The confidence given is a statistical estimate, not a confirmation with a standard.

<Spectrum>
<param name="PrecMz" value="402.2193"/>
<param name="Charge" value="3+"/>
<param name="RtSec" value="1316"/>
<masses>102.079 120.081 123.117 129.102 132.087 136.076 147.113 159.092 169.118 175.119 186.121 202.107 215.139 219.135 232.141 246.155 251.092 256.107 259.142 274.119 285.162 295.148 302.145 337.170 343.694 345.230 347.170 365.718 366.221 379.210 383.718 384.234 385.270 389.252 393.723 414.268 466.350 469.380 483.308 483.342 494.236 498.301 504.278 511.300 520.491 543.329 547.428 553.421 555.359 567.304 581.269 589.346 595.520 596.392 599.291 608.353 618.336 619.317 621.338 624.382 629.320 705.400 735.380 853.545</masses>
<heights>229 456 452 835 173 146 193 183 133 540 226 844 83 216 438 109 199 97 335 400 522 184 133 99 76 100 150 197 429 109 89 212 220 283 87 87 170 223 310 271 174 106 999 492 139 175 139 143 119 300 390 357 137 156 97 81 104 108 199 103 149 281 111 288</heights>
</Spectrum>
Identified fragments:
  120.081 imm(F)
  175.119 y1
  232.141 y2
  347.170 y3
  483.308 a5
  494.236 y4
  511.300 b5
  581.269 y5
  596.392 a6
  624.382 b6
Ranked matches: {"GSRPILSFDGR": "99%"}
Error: +0.0 ppm
Bond coverage: 6 of 10
Observed mass: 1203.636 Da

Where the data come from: Cleaved with trypsin.